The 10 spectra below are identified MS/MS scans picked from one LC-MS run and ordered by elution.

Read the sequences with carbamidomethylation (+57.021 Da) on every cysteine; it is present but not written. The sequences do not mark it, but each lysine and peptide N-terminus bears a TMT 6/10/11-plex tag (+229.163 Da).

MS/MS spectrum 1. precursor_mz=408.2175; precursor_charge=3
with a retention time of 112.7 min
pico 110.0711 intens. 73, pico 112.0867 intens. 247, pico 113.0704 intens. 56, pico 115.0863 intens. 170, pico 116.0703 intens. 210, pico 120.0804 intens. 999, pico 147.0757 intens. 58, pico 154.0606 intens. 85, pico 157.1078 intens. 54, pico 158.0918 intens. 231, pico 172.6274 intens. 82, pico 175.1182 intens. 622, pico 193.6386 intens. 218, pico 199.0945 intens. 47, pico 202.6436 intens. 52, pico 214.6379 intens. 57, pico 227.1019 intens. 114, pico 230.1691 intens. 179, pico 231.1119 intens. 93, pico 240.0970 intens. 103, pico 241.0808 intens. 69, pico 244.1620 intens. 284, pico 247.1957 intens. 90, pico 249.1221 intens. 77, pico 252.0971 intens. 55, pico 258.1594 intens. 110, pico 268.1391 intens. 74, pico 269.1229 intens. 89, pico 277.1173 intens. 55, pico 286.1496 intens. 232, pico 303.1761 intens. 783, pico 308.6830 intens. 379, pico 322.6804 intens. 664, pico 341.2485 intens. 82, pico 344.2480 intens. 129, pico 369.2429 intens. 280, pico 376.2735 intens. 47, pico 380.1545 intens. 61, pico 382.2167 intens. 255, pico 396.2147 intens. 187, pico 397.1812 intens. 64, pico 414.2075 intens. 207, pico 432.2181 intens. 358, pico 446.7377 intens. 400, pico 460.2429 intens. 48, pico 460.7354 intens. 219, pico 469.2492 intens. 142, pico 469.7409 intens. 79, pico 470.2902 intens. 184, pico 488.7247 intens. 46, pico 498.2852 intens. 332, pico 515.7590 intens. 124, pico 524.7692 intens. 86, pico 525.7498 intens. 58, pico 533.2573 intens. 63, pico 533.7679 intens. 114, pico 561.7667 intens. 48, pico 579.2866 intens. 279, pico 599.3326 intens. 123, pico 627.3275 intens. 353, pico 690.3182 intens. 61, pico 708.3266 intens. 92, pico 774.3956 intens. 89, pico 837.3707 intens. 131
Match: REEFEQR
Conf.: near certain
Lower-ranked matches: none close
Mods: only the fixed ones
Chemical formula: C49[13C]4H84N15[15N]O17
Theoretical neutral mass: 1221.6305 Da
Interpreted peaks: y1 at 175.1182, y2 at 303.1761, y3 at 432.2181, y4 at 579.2866, y5 at 708.3266, y6 at 837.3707, b1++ at 193.6386, b2++ at 258.1594, b3++ at 322.6804, b4++ at 396.2147, b5++ at 460.7354, b6++ at 524.7692, y1-H2O at 157.1078, y1-NH3 at 158.0918, y2-NH3 at 286.1496, y3-H2O at 414.2075, y5-H2O at 690.3182, b2-NH3 at 498.2852, b3-NH3 at 627.3275, b4-NH3 at 774.3956, b6-H2O++ at 515.7590, int. EF-CO at 249.1221, int. EF at 277.1173, imm R-NH3 at 112.0867, imm F at 120.0804, whole tag at 230.1691

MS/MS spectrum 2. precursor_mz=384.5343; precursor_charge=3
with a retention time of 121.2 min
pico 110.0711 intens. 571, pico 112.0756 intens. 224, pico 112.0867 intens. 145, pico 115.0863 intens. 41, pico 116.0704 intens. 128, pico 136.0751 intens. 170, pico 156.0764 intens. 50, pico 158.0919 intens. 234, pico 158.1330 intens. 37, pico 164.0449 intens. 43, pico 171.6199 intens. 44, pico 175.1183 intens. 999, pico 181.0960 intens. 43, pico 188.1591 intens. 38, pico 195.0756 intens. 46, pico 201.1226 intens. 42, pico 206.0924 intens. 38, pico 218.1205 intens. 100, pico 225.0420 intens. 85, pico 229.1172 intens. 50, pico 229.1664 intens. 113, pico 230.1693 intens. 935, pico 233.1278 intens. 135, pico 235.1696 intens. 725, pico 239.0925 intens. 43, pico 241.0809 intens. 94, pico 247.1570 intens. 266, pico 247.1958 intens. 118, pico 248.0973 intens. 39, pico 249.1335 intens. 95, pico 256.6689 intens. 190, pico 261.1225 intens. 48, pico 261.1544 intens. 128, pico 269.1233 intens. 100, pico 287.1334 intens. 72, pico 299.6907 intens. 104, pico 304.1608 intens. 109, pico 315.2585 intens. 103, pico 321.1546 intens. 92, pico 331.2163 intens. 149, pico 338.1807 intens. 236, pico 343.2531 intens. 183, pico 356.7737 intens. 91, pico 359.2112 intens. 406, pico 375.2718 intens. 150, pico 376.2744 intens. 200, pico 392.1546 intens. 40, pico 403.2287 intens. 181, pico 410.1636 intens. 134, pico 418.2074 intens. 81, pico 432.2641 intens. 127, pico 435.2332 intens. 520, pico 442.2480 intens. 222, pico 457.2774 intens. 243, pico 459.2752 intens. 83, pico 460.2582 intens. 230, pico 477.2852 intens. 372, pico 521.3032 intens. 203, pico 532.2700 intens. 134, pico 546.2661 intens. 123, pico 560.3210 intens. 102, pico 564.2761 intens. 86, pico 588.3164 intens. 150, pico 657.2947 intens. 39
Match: ETQEPYR
Conf.: near certain
Lower-ranked matches: none close
Mods: only the fixed ones
Chemical formula: C47[13C]4H79N12[15N]O17
Theoretical neutral mass: 1150.5821 Da
Interpreted peaks: y1 at 175.1183, y2 at 338.1807, y3 at 435.2332, y3++ at 218.1205, y4 at 564.2761, b1 at 359.2112, b2 at 460.2582, b3 at 588.3164, y1-NH3 at 158.0919, y2-NH3 at 321.1546, y3-NH3 at 418.2074, y4-H2O at 546.2661, b2-H2O at 442.2480, a1 at 331.2163, a2 at 432.2641, a3 at 560.3210, imm R-NH3 at 112.0867, imm Y at 136.0751, whole tag at 230.1693

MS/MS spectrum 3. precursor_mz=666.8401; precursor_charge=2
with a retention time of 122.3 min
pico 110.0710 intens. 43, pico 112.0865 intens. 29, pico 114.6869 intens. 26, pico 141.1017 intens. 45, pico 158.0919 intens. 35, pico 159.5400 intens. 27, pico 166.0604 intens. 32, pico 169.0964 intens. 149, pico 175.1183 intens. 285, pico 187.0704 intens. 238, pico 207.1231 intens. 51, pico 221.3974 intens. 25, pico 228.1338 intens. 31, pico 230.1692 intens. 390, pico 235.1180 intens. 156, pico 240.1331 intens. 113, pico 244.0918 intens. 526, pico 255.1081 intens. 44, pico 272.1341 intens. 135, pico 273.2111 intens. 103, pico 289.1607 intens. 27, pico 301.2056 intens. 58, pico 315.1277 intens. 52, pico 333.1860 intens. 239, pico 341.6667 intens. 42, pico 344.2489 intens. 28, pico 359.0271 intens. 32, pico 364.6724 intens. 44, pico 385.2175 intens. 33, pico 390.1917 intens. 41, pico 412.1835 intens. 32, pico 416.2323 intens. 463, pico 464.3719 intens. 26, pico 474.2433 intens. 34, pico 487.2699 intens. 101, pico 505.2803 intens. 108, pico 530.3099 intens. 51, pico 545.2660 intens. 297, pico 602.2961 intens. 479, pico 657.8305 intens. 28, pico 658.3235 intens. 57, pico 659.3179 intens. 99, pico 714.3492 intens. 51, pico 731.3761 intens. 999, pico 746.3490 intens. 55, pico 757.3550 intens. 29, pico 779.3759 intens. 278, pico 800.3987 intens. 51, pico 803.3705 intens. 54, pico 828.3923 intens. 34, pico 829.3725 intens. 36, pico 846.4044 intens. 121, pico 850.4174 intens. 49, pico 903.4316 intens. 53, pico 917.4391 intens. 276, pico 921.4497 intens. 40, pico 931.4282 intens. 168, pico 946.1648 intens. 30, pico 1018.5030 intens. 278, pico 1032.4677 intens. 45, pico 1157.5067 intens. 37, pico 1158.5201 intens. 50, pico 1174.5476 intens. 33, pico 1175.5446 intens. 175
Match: ADADGSGQLNR
Conf.: near certain
Lower-ranked matches: none close
Mods: only the fixed ones
Chemical formula: C50[13C]4H90N17[15N]O21
Theoretical neutral mass: 1331.6632 Da
Interpreted peaks: y1 at 175.1183, y2 at 289.1607, y7 at 731.3761, y8 at 846.4044, y9 at 917.4391, y10 at 1032.4677, b1 at 301.2056, b2 at 416.2323, b3 at 487.2699, b4 at 602.2961, b5 at 659.3179, b6 at 746.3490, b7 at 803.3705, b8 at 931.4282, y1-NH3 at 158.0919, y2-NH3 at 272.1341, y3-NH3 at 385.2175, y7-NH3 at 714.3492, y8-H2O at 828.3923, y8-NH3 at 829.3725, a1 at 273.2111, a8 at 903.4316, p-H2O++ at 657.8305, p-NH3++ at 658.3235, int. DA at 187.0704, int. LN at 228.1338, int. ADG at 244.0918, imm R-NH3 at 112.0865, whole tag at 230.1692

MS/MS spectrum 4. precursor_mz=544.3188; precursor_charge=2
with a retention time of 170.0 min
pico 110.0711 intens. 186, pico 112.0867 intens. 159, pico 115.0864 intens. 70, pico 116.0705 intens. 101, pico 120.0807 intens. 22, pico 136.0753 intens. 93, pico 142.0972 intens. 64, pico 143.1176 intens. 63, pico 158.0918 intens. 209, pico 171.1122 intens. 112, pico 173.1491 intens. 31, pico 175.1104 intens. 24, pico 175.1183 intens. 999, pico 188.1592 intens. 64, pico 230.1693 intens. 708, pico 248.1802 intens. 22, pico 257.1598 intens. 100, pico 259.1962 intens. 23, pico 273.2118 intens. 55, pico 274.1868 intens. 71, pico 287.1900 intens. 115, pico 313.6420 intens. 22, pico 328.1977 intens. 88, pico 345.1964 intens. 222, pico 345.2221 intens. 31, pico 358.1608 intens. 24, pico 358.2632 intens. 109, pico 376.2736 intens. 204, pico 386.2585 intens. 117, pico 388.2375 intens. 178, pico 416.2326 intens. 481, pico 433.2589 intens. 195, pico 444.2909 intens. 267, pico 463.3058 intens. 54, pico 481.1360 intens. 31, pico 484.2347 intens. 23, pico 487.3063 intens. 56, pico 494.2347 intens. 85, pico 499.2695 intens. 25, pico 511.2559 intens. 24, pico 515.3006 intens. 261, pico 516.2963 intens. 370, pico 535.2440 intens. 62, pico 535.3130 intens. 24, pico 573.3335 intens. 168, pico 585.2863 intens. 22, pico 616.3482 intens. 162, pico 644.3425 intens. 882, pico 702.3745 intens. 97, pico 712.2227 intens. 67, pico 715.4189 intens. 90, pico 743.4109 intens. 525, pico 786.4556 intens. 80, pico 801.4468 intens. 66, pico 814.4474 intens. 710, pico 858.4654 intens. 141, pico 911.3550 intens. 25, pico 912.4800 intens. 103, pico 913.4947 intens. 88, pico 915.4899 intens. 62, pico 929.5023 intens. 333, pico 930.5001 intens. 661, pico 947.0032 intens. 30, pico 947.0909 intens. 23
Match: GVEEVAVR
Conf.: near certain
Lower-ranked matches: none close
Mods: only the fixed ones
Chemical formula: C44[13C]4H83N12[15N]O15
Theoretical neutral mass: 1086.6236 Da
Interpreted peaks: y1 at 175.1183, y2 at 274.1868, y3 at 345.2221, y4 at 444.2909, y5 at 573.3335, y6 at 702.3745, y7 at 801.4468, b1 at 287.1900, b2 at 386.2585, b3 at 515.3006, b4 at 644.3425, b5 at 743.4109, b6 at 814.4474, y1-NH3 at 158.0918, y2-NH3 at 257.1598, y3-NH3 at 328.1977, a1 at 259.1962, a2 at 358.2632, a3 at 487.3063, a4 at 616.3482, a5 at 715.4189, a6 at 786.4556, p-H2O++ at 535.3130, int. VA-CO at 143.1176, int. VA at 171.1122, int. VEE at 358.1608, imm R-NH3 at 112.0867, whole tag at 230.1693

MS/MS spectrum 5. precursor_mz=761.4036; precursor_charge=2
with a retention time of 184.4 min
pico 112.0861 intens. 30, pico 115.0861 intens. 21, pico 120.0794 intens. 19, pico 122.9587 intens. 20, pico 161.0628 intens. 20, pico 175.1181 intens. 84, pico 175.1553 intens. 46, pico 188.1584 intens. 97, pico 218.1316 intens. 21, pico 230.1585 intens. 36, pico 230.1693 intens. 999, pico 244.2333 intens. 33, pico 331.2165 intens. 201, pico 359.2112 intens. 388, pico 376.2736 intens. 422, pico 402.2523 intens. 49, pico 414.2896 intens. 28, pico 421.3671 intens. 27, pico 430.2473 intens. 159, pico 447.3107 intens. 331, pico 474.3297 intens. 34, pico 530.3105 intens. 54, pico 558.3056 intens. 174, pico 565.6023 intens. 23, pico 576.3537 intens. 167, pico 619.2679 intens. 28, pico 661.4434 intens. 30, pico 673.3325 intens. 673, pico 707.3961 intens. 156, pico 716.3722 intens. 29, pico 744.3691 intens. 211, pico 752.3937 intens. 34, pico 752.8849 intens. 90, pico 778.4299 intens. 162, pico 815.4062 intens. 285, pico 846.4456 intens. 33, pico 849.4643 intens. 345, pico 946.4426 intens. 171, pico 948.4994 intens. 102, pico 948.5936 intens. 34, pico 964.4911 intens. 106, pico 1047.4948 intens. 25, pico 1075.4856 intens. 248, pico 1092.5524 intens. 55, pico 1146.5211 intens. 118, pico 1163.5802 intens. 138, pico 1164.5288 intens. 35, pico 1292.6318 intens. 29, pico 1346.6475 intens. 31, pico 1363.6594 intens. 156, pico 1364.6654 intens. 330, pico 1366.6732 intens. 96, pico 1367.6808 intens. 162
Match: EAQDAAMEAK
Conf.: near certain
Lower-ranked matches: none close
Mods: only the fixed ones
Chemical formula: C58[13C]8H110N14[15N]2O22S
Theoretical neutral mass: 1520.7910 Da
Interpreted peaks: y1 at 376.2736, y2 at 447.3107, y3 at 576.3537, y4 at 707.3961, y5 at 778.4299, y6 at 849.4643, y7 at 964.4911, y8 at 1092.5524, y9 at 1163.5802, b1 at 359.2112, b2 at 430.2473, b3 at 558.3056, b4 at 673.3325, b5 at 744.3691, b6 at 815.4062, b7 at 946.4426, b8 at 1075.4856, b9 at 1146.5211, a1 at 331.2165, a2 at 402.2523, a3 at 530.3105, a5 at 716.3722, a8 at 1047.4948, p-H2O++ at 752.3937, p-NH3++ at 752.8849, whole tag at 230.1693

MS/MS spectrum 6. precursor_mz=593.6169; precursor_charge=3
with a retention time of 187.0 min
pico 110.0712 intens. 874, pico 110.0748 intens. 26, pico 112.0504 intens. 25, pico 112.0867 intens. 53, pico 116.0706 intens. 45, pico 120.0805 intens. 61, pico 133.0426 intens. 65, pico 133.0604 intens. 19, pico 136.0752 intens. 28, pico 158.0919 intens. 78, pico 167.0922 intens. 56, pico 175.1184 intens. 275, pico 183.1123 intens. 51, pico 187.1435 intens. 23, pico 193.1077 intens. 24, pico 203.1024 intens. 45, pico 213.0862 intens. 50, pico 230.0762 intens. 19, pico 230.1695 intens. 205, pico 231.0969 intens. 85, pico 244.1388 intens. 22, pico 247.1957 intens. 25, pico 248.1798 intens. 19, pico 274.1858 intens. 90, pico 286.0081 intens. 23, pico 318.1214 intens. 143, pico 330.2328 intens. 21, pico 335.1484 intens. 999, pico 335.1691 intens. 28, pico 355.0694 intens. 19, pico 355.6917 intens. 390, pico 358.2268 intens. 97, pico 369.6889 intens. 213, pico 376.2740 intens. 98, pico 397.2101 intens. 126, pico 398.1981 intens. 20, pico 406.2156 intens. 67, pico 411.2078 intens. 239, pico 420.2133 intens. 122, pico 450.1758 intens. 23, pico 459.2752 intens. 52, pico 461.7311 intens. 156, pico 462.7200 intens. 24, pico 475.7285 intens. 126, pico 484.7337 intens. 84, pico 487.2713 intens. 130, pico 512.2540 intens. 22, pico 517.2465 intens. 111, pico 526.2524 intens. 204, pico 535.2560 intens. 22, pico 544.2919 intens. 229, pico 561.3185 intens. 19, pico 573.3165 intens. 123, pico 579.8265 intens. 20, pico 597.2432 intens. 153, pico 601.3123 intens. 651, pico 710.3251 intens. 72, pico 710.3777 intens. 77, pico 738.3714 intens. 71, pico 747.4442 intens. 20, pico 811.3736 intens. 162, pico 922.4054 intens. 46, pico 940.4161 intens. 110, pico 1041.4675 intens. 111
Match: QEGGHTETIFDCR
Conf.: near certain
Lower-ranked matches: none close
Mods: only the fixed ones
Chemical formula: C71[13C]4H116N21[15N]O26S
Theoretical neutral mass: 1777.8256 Da
Interpreted peaks: y1 at 175.1184, y2 at 335.1484, y3 at 450.1758, y4 at 597.2432, y5 at 710.3251, y6 at 811.3736, y7 at 940.4161, y8 at 1041.4675, b1 at 358.2268, b2 at 487.2713, b3 at 544.2919, b4 at 601.3123, b5 at 738.3714, b5++ at 369.6889, b6++ at 420.2133, b7++ at 484.7337, b8++ at 535.2560, y1-NH3 at 158.0919, y2-NH3 at 318.1214, y7-H2O at 922.4054, b6-H2O++ at 411.2078, b7-H2O++ at 475.7285, b8-H2O++ at 526.2524, a1 at 330.2328, a2 at 459.2752, a4 at 573.3165, a5 at 710.3777, int. TE-CO at 203.1024, int. TE-H2O at 213.0862, int. TE at 231.0969, imm H at 110.0712, imm R-NH3 at 112.0867, imm F at 120.0805, imm C(cam) at 133.0426, whole tag at 230.1695

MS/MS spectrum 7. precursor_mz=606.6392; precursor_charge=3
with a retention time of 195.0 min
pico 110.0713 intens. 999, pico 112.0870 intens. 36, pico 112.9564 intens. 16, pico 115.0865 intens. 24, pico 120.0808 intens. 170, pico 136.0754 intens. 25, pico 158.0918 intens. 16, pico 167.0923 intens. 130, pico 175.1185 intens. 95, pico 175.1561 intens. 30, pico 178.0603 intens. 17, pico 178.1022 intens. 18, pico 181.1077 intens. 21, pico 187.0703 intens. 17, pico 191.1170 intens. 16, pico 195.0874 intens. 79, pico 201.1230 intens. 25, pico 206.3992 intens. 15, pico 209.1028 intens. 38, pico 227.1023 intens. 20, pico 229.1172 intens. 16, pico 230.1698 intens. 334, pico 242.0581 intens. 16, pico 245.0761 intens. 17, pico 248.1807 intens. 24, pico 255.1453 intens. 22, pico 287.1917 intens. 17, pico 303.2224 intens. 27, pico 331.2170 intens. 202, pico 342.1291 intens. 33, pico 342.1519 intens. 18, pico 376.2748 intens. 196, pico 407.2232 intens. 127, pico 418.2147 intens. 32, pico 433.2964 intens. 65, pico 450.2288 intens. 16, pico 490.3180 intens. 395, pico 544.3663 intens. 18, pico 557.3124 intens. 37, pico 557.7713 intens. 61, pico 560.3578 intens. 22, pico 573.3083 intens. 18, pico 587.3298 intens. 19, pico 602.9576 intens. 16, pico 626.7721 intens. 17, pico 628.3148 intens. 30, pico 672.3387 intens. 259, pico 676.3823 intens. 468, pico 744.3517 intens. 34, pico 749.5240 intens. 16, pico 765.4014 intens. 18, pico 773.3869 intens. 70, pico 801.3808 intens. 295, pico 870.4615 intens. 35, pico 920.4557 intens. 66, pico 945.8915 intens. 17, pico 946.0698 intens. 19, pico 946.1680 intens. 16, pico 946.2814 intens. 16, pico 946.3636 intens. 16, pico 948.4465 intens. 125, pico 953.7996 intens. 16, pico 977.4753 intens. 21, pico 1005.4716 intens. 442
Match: TPEDEFGHADGGK
Conf.: near certain
Lower-ranked matches: none close
Mods: only the fixed ones
Chemical formula: C73[13C]8H122N18[15N]2O27
Theoretical neutral mass: 1816.8997 Da
Interpreted peaks: y1 at 376.2748, y2 at 433.2964, y3 at 490.3180, y5 at 676.3823, y6++ at 407.2232, y7 at 870.4615, y12++ at 744.3517, b1 at 331.2170, b3 at 557.3124, b4 at 672.3387, b5 at 801.3808, b6 at 948.4465, b7 at 1005.4716, y4-H2O at 587.3298, a1 at 303.2224, a5 at 773.3869, a6 at 920.4557, a7 at 977.4753, int. GH-CO at 167.0923, int. HA-CO at 181.1077, int. AD at 187.0703, int. GH at 195.0874, int. HA at 209.1028, int. PE at 227.1023, int. ED at 245.0761, int. PED at 342.1291, imm H at 110.0713, imm F at 120.0808, whole tag at 230.1698

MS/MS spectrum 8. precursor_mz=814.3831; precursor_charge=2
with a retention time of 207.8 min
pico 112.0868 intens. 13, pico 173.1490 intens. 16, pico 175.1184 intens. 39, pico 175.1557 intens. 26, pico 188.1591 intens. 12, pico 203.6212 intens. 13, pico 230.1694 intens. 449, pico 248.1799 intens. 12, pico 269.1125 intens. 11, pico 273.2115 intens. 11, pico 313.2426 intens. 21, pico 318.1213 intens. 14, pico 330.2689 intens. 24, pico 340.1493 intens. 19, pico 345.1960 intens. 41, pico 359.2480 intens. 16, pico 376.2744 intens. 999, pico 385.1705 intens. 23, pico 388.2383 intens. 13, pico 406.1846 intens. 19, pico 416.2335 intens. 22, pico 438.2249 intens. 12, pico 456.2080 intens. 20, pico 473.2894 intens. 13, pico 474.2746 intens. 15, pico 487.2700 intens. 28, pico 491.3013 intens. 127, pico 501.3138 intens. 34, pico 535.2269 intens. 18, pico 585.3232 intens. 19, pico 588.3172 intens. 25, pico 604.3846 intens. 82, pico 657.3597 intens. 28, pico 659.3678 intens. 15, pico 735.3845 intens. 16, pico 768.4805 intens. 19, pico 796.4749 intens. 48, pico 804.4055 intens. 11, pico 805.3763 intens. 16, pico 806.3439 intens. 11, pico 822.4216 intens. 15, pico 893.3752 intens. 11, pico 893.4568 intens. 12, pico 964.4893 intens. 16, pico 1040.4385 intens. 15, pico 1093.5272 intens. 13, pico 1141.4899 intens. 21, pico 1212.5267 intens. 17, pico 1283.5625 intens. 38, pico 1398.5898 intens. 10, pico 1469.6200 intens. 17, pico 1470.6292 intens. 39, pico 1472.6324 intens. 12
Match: DAATFSAAEEACR
Conf.: near certain
Lower-ranked matches: none close
Mods: only the fixed ones
Chemical formula: C64[13C]4H107N18[15N]O25S
Theoretical neutral mass: 1626.7511 Da
Interpreted peaks: y1 at 175.1184, y3 at 406.1846, y4 at 535.2269, y7 at 806.3439, y8 at 893.3752, y9 at 1040.4385, y10 at 1141.4899, y11 at 1212.5267, y12 at 1283.5625, b1 at 345.1960, b2 at 416.2335, b3 at 487.2700, b4 at 588.3172, b5 at 735.3845, b6 at 822.4216, b7 at 893.4568, b8 at 964.4893, b9 at 1093.5272, y2-NH3 at 318.1213, b6-H2O at 804.4055, a2 at 388.2383, p-H2O++ at 805.3763, imm R-NH3 at 112.0868, whole tag at 230.1694

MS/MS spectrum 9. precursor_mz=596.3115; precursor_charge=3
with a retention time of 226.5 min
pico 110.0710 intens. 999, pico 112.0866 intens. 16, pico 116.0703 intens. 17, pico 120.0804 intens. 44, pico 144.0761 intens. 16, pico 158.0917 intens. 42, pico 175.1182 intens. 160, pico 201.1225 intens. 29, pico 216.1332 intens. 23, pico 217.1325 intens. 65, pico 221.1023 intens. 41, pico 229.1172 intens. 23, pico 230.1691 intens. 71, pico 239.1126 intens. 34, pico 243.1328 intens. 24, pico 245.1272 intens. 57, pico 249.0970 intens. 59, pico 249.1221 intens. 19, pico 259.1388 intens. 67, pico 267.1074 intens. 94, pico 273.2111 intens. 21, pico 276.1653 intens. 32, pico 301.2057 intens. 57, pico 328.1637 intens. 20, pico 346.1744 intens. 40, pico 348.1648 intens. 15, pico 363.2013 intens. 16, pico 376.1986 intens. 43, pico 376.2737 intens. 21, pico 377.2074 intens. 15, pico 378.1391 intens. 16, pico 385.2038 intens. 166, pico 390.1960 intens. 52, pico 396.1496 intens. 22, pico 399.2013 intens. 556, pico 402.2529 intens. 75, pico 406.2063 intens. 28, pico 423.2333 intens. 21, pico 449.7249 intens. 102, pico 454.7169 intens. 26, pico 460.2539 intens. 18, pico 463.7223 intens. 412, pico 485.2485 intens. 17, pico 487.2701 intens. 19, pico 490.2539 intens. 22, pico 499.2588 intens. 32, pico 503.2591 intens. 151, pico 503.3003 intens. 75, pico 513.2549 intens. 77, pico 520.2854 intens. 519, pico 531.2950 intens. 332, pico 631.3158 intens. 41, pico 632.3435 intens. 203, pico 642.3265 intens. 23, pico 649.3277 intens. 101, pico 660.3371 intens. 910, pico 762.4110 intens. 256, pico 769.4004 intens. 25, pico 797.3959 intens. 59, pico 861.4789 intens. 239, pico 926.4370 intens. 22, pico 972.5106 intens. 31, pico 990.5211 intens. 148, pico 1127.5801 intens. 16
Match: ATEEHEVLEPFTR
Conf.: near certain
Lower-ranked matches: none close
Mods: only the fixed ones
Chemical formula: C76[13C]4H124N19[15N]O26
Theoretical neutral mass: 1785.9100 Da
Interpreted peaks: y1 at 175.1182, y2 at 276.1653, y3 at 423.2333, y4 at 520.2854, y5 at 649.3277, y6 at 762.4110, y7 at 861.4789, y8 at 990.5211, y9 at 1127.5801, b1 at 301.2057, b2 at 402.2529, b3 at 531.2950, b4 at 660.3371, b5 at 797.3959, b5++ at 399.2013, b6 at 926.4370, b6++ at 463.7223, b7++ at 513.2549, y1-NH3 at 158.0917, y2-NH3 at 259.1388, y3-NH3 at 406.2063, y4-NH3 at 503.2591, y5-H2O at 631.3158, y8-H2O at 972.5106, b4-H2O at 642.3265, b5-H2O++ at 390.1960, b6-H2O++ at 454.7169, a1 at 273.2111, a3 at 503.3003, a4 at 632.3435, a5 at 769.4004, int. EV-CO at 201.1225, int. PF-CO at 217.1325, int. EV at 229.1172, int. EH-CO at 239.1126, int. LE at 243.1328, int. PF at 245.1272, int. EH-H2O at 249.0970, int. FT at 249.1221, int. EH at 267.1074, int. PFT-H2O at 328.1637, int. PFT at 346.1744, int. EEH-H2O at 378.1391, int. EEH at 396.1496, imm H at 110.0710, imm R-NH3 at 112.0866, imm F at 120.0804, whole tag at 230.1691

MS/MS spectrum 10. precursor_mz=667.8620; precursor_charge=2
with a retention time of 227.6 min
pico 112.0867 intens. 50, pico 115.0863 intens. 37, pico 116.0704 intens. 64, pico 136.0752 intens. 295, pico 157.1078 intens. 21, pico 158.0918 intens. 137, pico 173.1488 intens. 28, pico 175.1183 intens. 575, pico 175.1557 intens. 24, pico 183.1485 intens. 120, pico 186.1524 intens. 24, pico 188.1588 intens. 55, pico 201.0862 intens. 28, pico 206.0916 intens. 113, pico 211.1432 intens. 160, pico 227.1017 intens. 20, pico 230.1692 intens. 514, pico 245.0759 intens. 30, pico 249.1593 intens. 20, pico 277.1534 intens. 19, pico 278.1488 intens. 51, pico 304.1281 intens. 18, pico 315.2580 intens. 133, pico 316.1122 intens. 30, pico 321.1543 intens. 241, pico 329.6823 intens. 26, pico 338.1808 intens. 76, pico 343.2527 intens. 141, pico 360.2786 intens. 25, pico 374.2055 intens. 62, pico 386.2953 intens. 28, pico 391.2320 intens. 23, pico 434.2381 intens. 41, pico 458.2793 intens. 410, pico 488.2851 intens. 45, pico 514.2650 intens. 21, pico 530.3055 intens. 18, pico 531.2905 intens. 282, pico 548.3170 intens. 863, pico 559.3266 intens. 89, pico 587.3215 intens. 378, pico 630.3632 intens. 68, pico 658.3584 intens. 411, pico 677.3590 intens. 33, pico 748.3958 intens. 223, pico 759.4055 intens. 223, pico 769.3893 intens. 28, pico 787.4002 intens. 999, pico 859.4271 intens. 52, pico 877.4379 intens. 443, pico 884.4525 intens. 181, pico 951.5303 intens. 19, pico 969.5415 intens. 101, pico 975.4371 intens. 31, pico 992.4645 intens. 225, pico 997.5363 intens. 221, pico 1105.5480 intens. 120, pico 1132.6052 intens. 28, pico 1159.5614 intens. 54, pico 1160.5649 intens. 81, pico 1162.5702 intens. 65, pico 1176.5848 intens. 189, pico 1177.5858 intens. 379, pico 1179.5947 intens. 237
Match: LDEAEPLYR
Conf.: near certain
Lower-ranked matches: none close
Mods: only the fixed ones
Chemical formula: C57[13C]4H96N13[15N]O19
Theoretical neutral mass: 1333.7081 Da
Interpreted peaks: y1 at 175.1183, y2 at 338.1808, y4 at 548.3170, y5 at 677.3590, y6 at 748.3958, y7 at 877.4379, y8 at 992.4645, b1 at 343.2527, b2 at 458.2793, b3 at 587.3215, b4 at 658.3584, b5 at 787.4002, b6 at 884.4525, b7 at 997.5363, y1-H2O at 157.1078, y1-NH3 at 158.0918, y2-NH3 at 321.1543, y3-NH3 at 434.2381, y4-H2O at 530.3055, y4-NH3 at 531.2905, y7-H2O at 859.4271, y8-NH3 at 975.4371, b5-H2O at 769.3893, a1 at 315.2580, a3 at 559.3266, a4 at 630.3632, a5 at 759.4055, a7 at 969.5415, int. PL-CO at 183.1485, int. EA at 201.0862, int. PL at 211.1432, int. EP at 227.1017, int. DE at 245.0759, int. LY-CO at 249.1593, int. LY at 277.1534, int. DEA at 316.1122, int. PLY at 374.2055, imm R-NH3 at 112.0867, imm Y at 136.0752, whole tag at 230.1692

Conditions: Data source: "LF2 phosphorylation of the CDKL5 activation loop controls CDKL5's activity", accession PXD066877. organism=Chlamydomonas reinhardtii. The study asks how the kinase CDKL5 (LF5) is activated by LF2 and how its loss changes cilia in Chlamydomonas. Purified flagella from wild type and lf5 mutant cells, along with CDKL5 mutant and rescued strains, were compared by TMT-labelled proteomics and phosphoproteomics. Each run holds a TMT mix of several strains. Experimental condition: method: TMT 6-plex, Q Exactive Plus. Protease: trypsin. The peptide ions were fragmented by HCD.